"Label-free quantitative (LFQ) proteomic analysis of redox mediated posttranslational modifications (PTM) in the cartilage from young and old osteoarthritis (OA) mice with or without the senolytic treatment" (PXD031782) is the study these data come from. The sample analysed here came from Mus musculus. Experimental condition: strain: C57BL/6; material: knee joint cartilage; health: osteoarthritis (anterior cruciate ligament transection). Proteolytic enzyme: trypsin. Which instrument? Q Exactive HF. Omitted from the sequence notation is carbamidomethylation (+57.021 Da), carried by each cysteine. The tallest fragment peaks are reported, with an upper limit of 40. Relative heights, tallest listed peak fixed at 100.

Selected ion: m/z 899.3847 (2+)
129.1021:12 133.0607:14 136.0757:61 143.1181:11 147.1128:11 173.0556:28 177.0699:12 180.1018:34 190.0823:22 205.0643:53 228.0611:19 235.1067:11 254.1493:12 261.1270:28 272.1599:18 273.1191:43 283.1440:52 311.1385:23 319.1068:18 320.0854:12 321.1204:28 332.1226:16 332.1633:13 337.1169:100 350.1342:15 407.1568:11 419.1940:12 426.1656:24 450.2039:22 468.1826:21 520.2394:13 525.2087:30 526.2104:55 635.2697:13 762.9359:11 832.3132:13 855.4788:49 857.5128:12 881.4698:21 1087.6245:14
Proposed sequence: YFDSFGDLSSASAIM(ox)GN
P(correct): 90%
Alternative assignments: none close
Modified residues: oxidation on M15
Formula: C78H112N18O29S
Precursor error: -0.8 ppm
Explained intensity: 52%
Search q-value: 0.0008
Order not shown by the fragments: Y1-F2, S4-D7, L8-A13
Peaks accounted for:
y1	133.0607
imm Y	136.0757
y2-NH3	173.0556
y2	190.0823
internal-SAI-H2O	254.1493
internal-SAI	272.1599
y3-CH4SO	273.1191
a2	283.1440
b2	311.1385
y3-H2O	319.1068
internal-FDS-H2O	332.1226
internal-AIM(ox)	332.1633
y3	337.1169
internal-FDS	350.1342
internal-DSFG	407.1568
internal-SAIM(ox)	419.1940
b3	426.1656
y4	450.2039
b7	832.3132